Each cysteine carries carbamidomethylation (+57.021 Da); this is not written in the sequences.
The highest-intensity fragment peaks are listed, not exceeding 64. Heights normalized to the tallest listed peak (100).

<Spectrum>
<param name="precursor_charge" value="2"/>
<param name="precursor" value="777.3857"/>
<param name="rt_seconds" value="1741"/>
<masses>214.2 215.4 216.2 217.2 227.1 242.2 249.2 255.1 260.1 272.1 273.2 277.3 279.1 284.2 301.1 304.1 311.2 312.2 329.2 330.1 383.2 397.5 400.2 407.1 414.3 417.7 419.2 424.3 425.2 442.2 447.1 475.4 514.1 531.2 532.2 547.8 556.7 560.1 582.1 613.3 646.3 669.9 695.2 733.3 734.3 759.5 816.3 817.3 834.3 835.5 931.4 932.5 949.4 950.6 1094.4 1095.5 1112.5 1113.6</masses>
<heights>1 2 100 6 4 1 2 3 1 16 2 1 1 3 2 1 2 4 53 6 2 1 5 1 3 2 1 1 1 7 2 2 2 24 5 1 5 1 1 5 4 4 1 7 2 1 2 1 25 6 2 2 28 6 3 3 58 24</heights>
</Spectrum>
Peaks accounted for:
- 216.2: b2
- 255.1: y2-NH3
- 272.1: y2
- 301.1: a3
- 312.2: b3-NH3
- 329.2: b3
- 400.2: y3
- 414.3: a4
- 417.7: y7^2
- 442.2: b4
- 475.4: y8^2
- 531.2: y4
- 532.2: y4 iso1
- 556.7: y9^2
- 613.3: y10^2
- 646.3: y5
- 669.9: y11^2
- 733.3: y6
- 734.3: y6 iso1
- 834.3: y7
- 835.5: y7 iso1
- 932.5: y8-NH3
- 949.4: y8
- 1094.4: y9-H2O
- 1095.5: y9-NH3
- 1112.5: y9
- 1113.6: y9 iso1
Best match: SQIIYDTSDMKPR - 99%
Modified residues: none
Mass error: +0.8 ppm
Matched intensity: 86%
Bonds covered: 10 of 12
Protein match: Nucleotide-binding protein YvcJ (yvcJ, O06973)
Protein positions: 141-153
Order taken from the database: S1-Q2, P12-R13

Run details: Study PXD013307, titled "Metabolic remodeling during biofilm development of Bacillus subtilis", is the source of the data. Sample: Bacillus subtilis subsp. subtilis NCIB 3610 = ATCC 6051 = DSM 10. Recorded for this sample: strain: NCIB 3610; material: pellicle biofilm cells; time: 32 h. Digestion was done with trypsin. Fragmentation type: HCD. The fragment scans are low resolution (about ±0.5 m/z).